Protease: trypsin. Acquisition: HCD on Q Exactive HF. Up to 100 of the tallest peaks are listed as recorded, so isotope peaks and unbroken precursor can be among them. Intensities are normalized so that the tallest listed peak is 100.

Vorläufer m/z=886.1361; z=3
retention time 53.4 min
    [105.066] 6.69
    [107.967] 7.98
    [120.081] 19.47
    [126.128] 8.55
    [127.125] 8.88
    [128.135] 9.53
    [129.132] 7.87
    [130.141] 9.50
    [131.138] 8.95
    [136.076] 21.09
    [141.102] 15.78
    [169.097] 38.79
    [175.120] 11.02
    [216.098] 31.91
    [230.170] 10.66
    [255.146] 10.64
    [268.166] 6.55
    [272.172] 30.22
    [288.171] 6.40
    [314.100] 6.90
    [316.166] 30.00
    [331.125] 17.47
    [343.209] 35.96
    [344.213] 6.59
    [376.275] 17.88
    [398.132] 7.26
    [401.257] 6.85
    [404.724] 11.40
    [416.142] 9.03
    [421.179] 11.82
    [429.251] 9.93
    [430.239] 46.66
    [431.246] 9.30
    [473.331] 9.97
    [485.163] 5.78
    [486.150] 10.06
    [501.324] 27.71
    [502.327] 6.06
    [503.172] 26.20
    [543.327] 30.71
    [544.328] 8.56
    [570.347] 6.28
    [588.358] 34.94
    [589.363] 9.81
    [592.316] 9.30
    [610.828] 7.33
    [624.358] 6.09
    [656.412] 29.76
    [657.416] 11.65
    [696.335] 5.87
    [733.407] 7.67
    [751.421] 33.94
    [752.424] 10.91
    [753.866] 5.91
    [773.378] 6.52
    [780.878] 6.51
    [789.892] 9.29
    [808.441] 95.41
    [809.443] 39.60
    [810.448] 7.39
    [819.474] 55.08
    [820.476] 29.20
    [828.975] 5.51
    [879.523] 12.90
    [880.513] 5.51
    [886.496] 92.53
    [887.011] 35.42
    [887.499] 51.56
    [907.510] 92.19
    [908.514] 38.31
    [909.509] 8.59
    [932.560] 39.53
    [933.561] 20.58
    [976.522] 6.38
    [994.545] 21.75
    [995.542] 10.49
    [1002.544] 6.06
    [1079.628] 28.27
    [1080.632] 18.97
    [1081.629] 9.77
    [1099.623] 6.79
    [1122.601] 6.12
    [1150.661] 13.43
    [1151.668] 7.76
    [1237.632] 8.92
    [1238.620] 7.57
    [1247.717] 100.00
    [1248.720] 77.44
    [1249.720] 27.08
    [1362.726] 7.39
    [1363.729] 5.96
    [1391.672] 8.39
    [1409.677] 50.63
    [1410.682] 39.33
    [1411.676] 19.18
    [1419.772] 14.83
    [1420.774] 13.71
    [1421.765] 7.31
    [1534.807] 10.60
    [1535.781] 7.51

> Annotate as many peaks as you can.
- 120.081: F immonium
- 126.128: reporter
- 127.125: reporter
- 128.135: reporter
- 129.132: reporter
- 130.141: reporter
- 131.138: reporter
- 136.076: Y immonium
- 141.102: internal PA-CO
- 169.097: internal PA
- 175.120: y1
- 216.098: internal SQ
- 230.170: whole tag
- 255.146: y2-NH3
- 272.172: y2
- 316.166: internal PAF
- 331.125: internal SQD
- 343.209: y3
- 344.213: y3 13C
- 416.142: internal QDGD
- 429.251: internal PAFL
- 430.239: y4
- 431.246: y4 13C
- 473.331: a3
- 501.324: b3
- 502.327: b3 13C
- 543.327: y5
- 544.328: y5 13C
- 570.347: b4-H2O
- 588.358: b4
- 589.363: b4 13C
- 592.316: internal PAFLY
- 624.358: y11^2
- 656.412: y6
- 657.416: y6 13C
- 733.407: b5-H2O
- 751.421: b5
- 752.424: b5 13C
- 808.441: b6
- 809.443: b6 13C
- 810.448: b6 13C2
- 819.474: y7
- 820.476: y7 13C
- 907.510: b7
- 908.514: b7 13C
- 932.560: y8
- 933.561: y8 13C
- 976.522: b8-H2O
- 994.545: b8
- 995.542: b8 13C
- 1079.628: y9
- 1080.632: y9 13C
- 1081.629: y9 13C2
- 1122.601: b9
- 1150.661: y10
- 1151.668: y10 13C
- 1237.632: b10
- 1247.717: y11
- 1248.720: y11 13C
- 1249.720: y11 13C2
- 1391.672: b12-H2O
- 1409.677: b12
- 1410.682: b12 13C
- 1411.676: b12 13C2
- 1419.772: y13
- 1420.774: y13 13C
- 1534.807: y14

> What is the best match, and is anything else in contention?
(tmt)-SLASYGVSQDGDPAFLYLLSAPR
How sure: confident, 99%
Alternatives: none found

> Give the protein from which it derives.
Sharpin (Sharpin, Q9EQL9), residues 279 to 301.